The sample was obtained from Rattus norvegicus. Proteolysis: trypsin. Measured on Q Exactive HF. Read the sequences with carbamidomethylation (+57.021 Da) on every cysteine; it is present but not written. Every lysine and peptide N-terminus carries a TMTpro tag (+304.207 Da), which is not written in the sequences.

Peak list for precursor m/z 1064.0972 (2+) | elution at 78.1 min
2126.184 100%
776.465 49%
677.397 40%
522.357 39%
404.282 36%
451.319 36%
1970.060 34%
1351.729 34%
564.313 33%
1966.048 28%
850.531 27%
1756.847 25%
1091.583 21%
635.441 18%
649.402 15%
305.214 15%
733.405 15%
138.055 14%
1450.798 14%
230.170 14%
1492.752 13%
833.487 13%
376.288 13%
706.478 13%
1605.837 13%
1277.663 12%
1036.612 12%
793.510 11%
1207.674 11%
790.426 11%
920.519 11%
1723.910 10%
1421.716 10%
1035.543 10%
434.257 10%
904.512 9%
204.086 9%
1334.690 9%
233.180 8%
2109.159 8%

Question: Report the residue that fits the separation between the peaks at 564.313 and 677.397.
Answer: A difference of 113.084 is observed; it matches leucine or isoleucine (L/I), residue mass 113.084.

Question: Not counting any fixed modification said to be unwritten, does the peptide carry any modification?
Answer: No, none.

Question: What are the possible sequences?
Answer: VCIVGSGNWGSAIAK
Probability: 0.99

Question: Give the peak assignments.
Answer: intact tag = 305.214; a1 = 376.288; b1 = 404.282; y1 = 451.319; y2 = 522.357; b2 = 564.313; y3 = 635.441; a3 = 649.402; b3 = 677.397; y4 = 706.478; b4 = 776.465; y5 = 793.510; b5 = 833.487; y6 = 850.531; b6 = 920.519; y7 = 1036.612; b8 = 1091.583; y9 = 1207.674; b9 = 1277.663; b10 = 1334.690; y11 = 1351.729; b11 = 1421.716; y12 = 1450.798; b12 = 1492.752; b13 = 1605.837; y14 = 1723.910

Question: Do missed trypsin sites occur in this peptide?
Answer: There are none.

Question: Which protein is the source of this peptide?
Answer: Glycerol-3-phosphate dehydrogenase [NAD(+)], cytoplasmic (Gpd1, O35077), residues 6 to 20.